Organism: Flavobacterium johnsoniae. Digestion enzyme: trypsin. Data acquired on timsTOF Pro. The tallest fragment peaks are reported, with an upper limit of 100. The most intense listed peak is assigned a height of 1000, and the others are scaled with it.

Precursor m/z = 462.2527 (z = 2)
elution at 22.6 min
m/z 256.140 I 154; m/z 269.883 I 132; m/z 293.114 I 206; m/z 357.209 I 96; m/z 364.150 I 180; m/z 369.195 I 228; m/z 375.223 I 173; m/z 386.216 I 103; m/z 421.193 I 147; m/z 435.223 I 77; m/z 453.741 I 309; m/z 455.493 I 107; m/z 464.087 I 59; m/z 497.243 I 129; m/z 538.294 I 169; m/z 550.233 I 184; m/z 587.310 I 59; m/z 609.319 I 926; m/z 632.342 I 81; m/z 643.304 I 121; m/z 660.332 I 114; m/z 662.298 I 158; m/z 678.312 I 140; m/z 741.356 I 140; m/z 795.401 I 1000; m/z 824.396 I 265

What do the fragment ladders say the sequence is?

A precursor at m/z 462.2527 with charge 2+ means a neutral mass of 922.491 Da.

y series, reading in from the C-terminus, initial value water plus a proton (19.018):
y(n) 375.223: +356.205 = an unresolved gap
y(n) 538.294: +163.071 = Y
y(n) 609.319: +71.025 = A
y(n) 795.401: +186.082 = W
Interval from the last y ion to the full peptide (MH+): 128.10 = K

b ions, from the N-terminus, starting at a proton (1.007):
b(n) 386.216: +385.209 = an unresolved gap
b(n) 678.312: +292.096 = possibly E + Y
Last b -> MH+ - H2O (whole peptide): 227.18 = possibly K + V

Across the two ladders, b 678.312 to the complement of y 375.223: 129.03 = E

From these steps alone: KWAYE[227.18 Da].

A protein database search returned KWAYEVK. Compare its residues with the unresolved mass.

227.18 Da is VK, whose residues add up to 227.163.
Total: 922.491 Da calculated, 922.491 Da from the precursor.

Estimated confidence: 0.99
Assignments: y3-H2O (357.209); internal AYE (364.150); b3-NH3 (369.195); y3 (375.223); b3 (386.216); parent-NH3++ (453.741); y4 (538.294); y5 (609.319); b5 (678.312); y6 (795.401)